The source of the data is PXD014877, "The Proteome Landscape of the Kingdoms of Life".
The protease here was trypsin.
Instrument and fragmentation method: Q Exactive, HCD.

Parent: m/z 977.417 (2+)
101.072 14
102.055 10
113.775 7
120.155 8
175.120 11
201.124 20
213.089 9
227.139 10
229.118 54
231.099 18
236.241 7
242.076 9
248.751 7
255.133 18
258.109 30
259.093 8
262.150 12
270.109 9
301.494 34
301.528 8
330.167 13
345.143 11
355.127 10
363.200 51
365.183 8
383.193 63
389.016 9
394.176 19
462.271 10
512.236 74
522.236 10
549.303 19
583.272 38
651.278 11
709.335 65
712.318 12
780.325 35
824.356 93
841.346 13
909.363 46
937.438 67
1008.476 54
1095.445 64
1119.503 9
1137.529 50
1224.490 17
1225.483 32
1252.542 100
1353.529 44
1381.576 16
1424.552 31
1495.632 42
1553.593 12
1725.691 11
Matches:
1) VETENEDEALDC(+57.02)SVTSR (99%)
Modifications: carbamidomethylation on C12; Matched intensity: 51%; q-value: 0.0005; Protein: BEN domain containing 3 (BEND3, A0A8V0YMW6); Residues: 61-77; Observed mass: 1952.819 Da
Explained peaks:
* 102.055 = imm. E
* 175.120 = y1
* 201.124 = a2
* 213.089 = ET-H2O internal
* 229.118 = b2
* 231.099 = ET internal
* 262.150 = y2
* 330.167 = b3
* 345.143 = TEN internal
* 363.200 = y3
* 462.271 = y4
* 549.303 = y5
* 709.335 = y6
* 824.356 = y7
* 937.438 = y8
* 1008.476 = y9
* 1119.503 = y10-H2O
* 1137.529 = y10
* 1252.542 = y11
* 1381.576 = y12
* 1495.632 = y13
* 1725.691 = y15